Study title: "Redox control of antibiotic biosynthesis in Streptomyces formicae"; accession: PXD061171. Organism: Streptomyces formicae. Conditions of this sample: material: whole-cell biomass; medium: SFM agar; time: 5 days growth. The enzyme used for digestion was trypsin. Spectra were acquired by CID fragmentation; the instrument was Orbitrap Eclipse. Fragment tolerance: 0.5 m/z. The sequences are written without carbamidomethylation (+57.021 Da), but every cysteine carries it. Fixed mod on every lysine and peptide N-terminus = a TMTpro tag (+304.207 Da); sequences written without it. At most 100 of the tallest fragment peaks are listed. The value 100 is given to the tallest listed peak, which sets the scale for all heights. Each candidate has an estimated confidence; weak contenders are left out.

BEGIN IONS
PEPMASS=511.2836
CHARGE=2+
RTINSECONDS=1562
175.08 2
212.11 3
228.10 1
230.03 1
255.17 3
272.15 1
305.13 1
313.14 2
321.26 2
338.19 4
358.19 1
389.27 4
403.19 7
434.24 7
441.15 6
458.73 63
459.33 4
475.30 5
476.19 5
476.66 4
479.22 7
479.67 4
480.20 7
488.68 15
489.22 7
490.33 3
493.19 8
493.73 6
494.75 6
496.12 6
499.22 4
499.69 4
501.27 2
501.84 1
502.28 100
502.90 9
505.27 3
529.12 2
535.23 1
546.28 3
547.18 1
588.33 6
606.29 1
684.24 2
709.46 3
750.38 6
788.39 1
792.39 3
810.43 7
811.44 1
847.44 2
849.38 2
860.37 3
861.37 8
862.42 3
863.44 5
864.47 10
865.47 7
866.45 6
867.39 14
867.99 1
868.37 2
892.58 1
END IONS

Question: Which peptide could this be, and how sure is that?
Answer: ETAGSPR
Chance of being right: 95%

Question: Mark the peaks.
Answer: b1 = 434.24 | b5 = 750.38 | b6 = 847.44 | y2-NH3 = 255.17 | precursor-H2O(2+) = 502.28

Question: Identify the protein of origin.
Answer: Mycothiol-dependent maleylpyruvate isomerase metal-binding domain-containing protein (KY5_6438, A0A291QIX1), residues 95 to 101.

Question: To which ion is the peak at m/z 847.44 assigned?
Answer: The identity of the m/z 847.44 peak is b6: the first 6 residues (ETAGSP), charge 1+.